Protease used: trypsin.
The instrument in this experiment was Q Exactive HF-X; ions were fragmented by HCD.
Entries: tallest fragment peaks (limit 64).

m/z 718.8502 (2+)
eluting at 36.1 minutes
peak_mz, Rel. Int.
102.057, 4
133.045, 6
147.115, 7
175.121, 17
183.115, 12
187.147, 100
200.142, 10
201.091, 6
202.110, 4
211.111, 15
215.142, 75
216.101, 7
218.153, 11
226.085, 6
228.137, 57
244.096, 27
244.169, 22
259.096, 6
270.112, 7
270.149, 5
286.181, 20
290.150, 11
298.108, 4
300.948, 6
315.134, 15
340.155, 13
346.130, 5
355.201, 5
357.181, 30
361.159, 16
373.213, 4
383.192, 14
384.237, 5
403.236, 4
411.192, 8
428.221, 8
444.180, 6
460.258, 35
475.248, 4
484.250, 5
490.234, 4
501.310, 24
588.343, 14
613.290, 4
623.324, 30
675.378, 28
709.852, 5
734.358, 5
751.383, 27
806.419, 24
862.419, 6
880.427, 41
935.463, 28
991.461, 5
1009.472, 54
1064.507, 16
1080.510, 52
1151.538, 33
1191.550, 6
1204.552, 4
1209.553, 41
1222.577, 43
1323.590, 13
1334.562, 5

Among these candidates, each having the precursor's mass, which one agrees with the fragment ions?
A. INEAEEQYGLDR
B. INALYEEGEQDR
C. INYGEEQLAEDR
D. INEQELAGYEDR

Choice A (INEAEEQYGLDR).

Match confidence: high
Marked peaks: 175.121 y1; 290.150 y2; 403.236 y3; 460.258 y4; 623.324 y5; 751.383 y6; 880.427 y7; 1009.472 y8; 1080.510 y9; 1209.553 y10; 1323.590 y11; 228.137 b2; 357.181 b3; 428.221 b4; 734.358 y6-NH3; 862.419 y7-H2O; 991.461 y8-H2O; 1191.550 y10-H2O; 211.111 b2-NH3; 340.155 b3-NH3; 411.192 b4-NH3; 200.142 a2; 201.091 EA internal; 216.101 NE-CO internal; 226.085 NE-H2O internal; 244.096 NE internal; 259.096 EE internal; 315.134 NEA internal; 444.180 NEAE internal; 102.057 imm(E)
Probably co-isolated: TLASEEMSSPSVAK/2 at m/z 718.86, with 147.115 y1; 215.142 b2; 218.153 y2; 286.181 b3; 373.213 b4; 501.310 y5; 588.343 y6; 675.378 y7; 806.419 y8; 935.463 y9; 1064.507 y10; 1151.538 y11; 1222.577 y12